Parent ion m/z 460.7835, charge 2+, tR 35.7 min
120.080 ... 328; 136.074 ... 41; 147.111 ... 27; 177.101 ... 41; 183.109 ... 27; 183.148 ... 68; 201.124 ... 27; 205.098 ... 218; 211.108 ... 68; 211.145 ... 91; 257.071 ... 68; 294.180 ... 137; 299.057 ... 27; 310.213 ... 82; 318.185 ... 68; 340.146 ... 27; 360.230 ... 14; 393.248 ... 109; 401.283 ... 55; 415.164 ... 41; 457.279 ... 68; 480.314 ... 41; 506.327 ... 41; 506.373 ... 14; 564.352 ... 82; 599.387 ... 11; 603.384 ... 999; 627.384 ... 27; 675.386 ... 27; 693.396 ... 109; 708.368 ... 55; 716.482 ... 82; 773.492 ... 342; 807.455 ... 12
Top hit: FGIPLVFK (prob. 99%)
Theoretical neutral mass: 919.5531 Da
Cleavages seen: 7 of 7
Protein match: 3-deoxy-8-phosphooctulonate synthase (LOC101502103, A0A1S2XQF1)
Residues: 46-53
Ions assigned:
imm F: 120.080
y1: 147.111
a2: 177.101
internal-IP-CO: 183.148
b2: 205.098
internal-IP: 211.145
y2: 294.180
internal-PLV: 310.213
b3: 318.185
y3: 393.248
internal-PLVF: 457.279
y4: 506.327
a6: 599.387
y5: 603.384
b6: 627.384
y6: 716.482
y7: 773.492

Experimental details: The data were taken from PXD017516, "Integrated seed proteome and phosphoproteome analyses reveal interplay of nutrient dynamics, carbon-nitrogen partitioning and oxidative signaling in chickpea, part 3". Taxon: Cicer arietinum. Phosphoproteome study of chickpea seeds across three sequential developmental phases (nutrient synthesis, accumulation and utilization), spanning the photoheterotrophic developing seed to mature and germinating seeds. TiO2-enriched phosphopeptides from each phase were analysed in triplicate. The proteins had been digested by trypsin. Data acquired on TripleTOF 6600.